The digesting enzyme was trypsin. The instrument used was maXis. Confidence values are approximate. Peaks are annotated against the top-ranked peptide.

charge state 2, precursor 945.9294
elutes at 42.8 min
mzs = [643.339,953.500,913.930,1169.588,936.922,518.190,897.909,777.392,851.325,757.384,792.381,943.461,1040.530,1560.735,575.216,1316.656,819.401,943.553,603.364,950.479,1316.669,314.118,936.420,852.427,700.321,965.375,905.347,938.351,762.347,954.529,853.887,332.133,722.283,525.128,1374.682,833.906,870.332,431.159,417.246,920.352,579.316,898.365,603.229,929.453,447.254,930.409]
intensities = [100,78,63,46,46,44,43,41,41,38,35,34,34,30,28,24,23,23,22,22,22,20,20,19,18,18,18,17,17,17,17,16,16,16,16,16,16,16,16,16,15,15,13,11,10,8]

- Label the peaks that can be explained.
  - y3 +IER, 417.246
- y5 +PE, 643.339
- y6 +N, 757.384
- y8 +PV, 953.500
- y9 +S, 1040.530
- y10 +E, 1169.588
- y11 +F, 1316.656
- y15(2+), 853.887
- b3 +SPM[+15.9949], 332.133
- b5 +AN[+0.9840], 518.190
- b6 +G, 575.216
- b7 +F, 722.283
- b8 +E, 851.325
- b9 +S, 938.351
- b3-H2O, 314.118
- b9-H2O, 920.352
- p-CH4SO(2+), 913.930
- p-H2O(2+), 936.922
- internal PM[+15.9949]AN[+0.9840], 431.159

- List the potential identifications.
  1. SPM[+15.9949]AN[+0.9840]GFESPVNPEIER (probable)